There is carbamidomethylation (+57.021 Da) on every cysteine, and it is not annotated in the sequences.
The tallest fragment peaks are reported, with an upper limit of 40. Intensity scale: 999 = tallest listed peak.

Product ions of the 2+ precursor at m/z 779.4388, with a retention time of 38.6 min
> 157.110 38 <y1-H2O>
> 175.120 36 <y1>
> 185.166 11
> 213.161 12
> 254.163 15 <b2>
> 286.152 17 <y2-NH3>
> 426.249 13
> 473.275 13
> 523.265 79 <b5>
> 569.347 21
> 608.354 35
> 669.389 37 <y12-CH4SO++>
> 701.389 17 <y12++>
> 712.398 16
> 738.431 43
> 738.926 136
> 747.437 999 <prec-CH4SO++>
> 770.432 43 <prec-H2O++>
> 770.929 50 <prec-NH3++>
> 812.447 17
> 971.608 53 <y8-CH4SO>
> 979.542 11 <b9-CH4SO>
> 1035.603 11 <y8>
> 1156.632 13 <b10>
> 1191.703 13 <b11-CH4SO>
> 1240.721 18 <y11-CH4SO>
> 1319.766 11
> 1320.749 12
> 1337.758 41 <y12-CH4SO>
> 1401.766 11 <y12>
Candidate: RPPGDIM[+15.9949]FLLVQR, probability 90%
PTMs: oxidation on M7; Elemental formula: C70H116N20O18S; Calculated monoisotopic mass: 1556.8497 Da; Mass error: +8.6 ppm; Cleavages seen: 5 of 12; Precursor neutral mass: 1556.863 Da; Residues whose order the peaks leave open: P3-D5, I6-L10, V11-Q12

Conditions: The peptides result from digestion with trypsin. The spectra were recorded on Q Exactive.